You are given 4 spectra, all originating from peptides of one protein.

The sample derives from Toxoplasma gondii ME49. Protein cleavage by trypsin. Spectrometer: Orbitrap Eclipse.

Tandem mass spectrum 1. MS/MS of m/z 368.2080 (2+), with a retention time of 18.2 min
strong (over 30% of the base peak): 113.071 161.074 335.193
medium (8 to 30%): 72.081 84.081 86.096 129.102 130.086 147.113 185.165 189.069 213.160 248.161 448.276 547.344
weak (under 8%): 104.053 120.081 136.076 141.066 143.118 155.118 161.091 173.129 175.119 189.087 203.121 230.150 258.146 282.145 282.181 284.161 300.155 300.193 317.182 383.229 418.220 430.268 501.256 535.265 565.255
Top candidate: GMVISTK 99%
Labelled peaks:
immonium V 72.081
immonium K-NH3 84.081
immonium L/I 86.096
immonium M 104.053
y1-H2O 129.102
y1-NH3 130.086
y1 147.113
a2 161.074
int(ST-CO) 161.091
int(VI-CO) 185.165
b2 189.069
int(ST) 189.087
int(VI) 213.160
y2-H2O 230.150
y2 248.161
int(VIS-H2O) 282.181
int(VIS) 300.193
y3-H2O 317.182
y3 335.193
y4-H2O 430.268
y4 448.276
y5 547.344

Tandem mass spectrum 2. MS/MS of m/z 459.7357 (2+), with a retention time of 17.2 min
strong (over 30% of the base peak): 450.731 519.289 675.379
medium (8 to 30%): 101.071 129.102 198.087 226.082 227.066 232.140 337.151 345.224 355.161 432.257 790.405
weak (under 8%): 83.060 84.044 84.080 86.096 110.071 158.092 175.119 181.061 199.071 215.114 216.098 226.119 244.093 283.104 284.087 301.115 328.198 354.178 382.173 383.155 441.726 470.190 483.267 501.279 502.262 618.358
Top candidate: QDGVSSLGR 99%
Labelled peaks:
immonium Q-NH3 84.044
immonium L/I 86.096
a1 101.071
y1-NH3 158.092
y1 175.119
y2-NH3 215.114
a2 216.098
b2-H2O 226.082
b2-NH3 227.066
y2 232.140
b2 244.093
b3-H2O 283.104
b3-NH3 284.087
b3 301.115
y3-NH3 328.198
y3 345.224
b4-H2O 382.173
b4-NH3 383.155
y4 432.257
precursor-H2O²⁺ 450.731
b5-NH3 470.190
y5-H2O 501.279
y5-NH3 502.262
y5 519.289
y6 618.358
y7 675.379
y8 790.405

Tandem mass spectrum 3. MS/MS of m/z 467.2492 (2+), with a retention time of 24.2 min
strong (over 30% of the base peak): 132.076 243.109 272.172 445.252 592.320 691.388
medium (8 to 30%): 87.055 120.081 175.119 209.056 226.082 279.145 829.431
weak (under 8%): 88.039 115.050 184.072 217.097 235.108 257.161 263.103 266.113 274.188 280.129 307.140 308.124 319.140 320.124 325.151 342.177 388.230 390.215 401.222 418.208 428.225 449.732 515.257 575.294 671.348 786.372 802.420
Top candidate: NQVFGNVR 99%
Labelled peaks:
a1 87.055
immonium F 120.081
y1 175.119
b2-NH3 226.082
b2 243.109
y2-NH3 257.161
y2 274.188
int(FGN) 319.140
b3-NH3 325.151
b3 342.177
y3 388.230
int(VFGN) 418.208
y4-NH3 428.225
y4 445.252
y5-NH3 575.294
y5 592.320
y6 691.388
y7-NH3 802.420

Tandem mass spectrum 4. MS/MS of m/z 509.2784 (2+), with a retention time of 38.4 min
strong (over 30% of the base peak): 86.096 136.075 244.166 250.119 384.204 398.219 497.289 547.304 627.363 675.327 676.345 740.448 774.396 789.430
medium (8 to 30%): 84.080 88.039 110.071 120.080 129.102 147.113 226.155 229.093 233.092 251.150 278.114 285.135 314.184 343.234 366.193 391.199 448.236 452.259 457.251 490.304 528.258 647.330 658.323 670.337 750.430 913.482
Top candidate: NYLHFVPK 99%
Labelled peaks:
immonium K-NH3 84.080
immonium L/I 86.096
immonium H 110.071
immonium F 120.080
y1-H2O 129.102
immonium Y 136.075
y1 147.113
y2-H2O 226.155
y2 244.166
a2 250.119
int(LH) 251.150
b2 278.114
int(HF) 285.135
y5²⁺ 314.184
y3 343.234
int(HFV) 384.204
b3 391.199
int(LHF) 398.219
y7²⁺ 452.259
y4 490.304
int(LHFV) 497.289
b4 528.258
y5 627.363
a5 647.330
b5 675.327
y6 740.448
b6 774.396
Apparently also in the isolation window: NNLEVC[Carbamidomethyl]IR, charge 2, m/z 509.26; its peaks: b2 229.093, y3 448.236, y4 547.304, y5 676.345, y6 789.430

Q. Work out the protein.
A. Small ribosomal subunit protein uS17 (RPS11, A0A125YQR6).

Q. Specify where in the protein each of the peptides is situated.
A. QDGVSSLGR (15-23), GMVISTK (75-81), NYLHFVPK (91-98), NQVFGNVR (148-155).

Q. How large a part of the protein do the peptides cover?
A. 20% (32 of 161 residues).